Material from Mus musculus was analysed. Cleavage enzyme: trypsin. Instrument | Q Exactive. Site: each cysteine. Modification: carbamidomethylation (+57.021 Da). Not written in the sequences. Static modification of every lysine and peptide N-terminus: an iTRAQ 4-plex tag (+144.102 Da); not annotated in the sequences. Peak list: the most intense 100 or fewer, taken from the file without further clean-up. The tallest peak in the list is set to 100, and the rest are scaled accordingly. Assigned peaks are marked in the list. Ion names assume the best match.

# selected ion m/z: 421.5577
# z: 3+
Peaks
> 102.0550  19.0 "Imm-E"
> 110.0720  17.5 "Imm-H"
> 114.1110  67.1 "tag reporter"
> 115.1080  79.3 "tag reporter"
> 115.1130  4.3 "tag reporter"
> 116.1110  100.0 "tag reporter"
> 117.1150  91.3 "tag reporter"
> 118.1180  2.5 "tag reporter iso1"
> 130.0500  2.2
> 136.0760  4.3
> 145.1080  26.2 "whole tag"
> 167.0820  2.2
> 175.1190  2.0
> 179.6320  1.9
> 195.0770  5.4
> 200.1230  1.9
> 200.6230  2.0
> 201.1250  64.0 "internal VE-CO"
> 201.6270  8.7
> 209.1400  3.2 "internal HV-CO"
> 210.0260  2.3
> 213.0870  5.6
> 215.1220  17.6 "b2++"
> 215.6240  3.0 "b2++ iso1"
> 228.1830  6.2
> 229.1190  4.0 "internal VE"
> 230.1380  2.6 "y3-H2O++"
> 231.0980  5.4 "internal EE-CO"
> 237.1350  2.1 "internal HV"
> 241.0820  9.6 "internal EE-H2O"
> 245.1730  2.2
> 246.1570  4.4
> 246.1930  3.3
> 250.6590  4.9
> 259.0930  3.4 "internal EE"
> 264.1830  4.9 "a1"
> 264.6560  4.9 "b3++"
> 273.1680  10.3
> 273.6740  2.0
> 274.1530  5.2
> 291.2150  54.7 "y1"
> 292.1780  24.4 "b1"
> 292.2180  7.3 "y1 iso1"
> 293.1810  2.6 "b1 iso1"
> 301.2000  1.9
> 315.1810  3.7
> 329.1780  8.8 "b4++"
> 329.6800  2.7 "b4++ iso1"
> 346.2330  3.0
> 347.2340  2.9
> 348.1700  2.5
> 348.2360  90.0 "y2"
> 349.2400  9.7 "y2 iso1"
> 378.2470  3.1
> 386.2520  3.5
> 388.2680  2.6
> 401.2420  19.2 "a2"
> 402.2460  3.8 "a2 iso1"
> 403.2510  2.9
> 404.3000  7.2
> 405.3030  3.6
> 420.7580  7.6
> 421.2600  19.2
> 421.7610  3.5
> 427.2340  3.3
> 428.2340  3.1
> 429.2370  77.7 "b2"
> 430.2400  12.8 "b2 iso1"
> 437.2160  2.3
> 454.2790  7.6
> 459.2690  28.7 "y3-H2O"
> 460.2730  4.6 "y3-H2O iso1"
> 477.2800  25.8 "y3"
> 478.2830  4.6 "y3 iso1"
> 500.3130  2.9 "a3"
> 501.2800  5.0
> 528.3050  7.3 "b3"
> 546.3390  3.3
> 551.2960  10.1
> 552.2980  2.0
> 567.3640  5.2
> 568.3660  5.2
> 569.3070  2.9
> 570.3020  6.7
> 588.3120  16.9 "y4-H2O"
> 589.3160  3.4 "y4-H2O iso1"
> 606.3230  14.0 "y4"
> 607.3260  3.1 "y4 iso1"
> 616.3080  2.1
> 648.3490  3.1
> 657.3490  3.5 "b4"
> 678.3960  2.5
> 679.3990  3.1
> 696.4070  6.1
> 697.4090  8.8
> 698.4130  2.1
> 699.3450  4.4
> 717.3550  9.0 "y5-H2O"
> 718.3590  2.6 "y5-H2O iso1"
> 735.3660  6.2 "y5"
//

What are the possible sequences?
1) FHVEEEGK	99%